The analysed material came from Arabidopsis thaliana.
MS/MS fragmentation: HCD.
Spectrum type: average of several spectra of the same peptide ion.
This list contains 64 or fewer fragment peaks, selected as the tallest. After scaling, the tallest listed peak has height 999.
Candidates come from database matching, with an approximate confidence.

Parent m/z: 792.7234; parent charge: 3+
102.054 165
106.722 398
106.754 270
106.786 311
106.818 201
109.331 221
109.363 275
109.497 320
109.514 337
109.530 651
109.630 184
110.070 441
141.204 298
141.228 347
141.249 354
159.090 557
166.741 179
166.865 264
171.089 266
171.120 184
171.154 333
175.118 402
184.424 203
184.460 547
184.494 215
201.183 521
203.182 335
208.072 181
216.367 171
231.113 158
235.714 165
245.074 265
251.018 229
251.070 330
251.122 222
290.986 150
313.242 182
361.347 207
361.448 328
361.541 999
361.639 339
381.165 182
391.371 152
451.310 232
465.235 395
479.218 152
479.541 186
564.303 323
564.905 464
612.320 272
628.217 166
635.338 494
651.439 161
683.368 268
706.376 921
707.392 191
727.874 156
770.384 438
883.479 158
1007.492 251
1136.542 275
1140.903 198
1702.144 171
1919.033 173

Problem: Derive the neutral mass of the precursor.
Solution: Evaluating 3 × (m/z − 1.00728) gives 2375.148 Da.

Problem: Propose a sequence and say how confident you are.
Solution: [iTRAQ8plex]-C[Carbamidomethyl]VAAWDEVEELSAAASHAR, firm, 99%

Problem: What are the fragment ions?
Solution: b4 at 706.376, Imm-W at 159.090, b3 at 635.338, Imm-H at 110.070, y8 at 770.384, y1 at 175.118, b1 at 465.235, b2 at 564.303, b7 at 1136.542, y6 at 612.320, y7 at 683.368, b6 at 1007.492, Imm-E at 102.054, y9 at 883.479

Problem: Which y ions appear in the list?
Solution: y1, y6, y7, y8 and y9.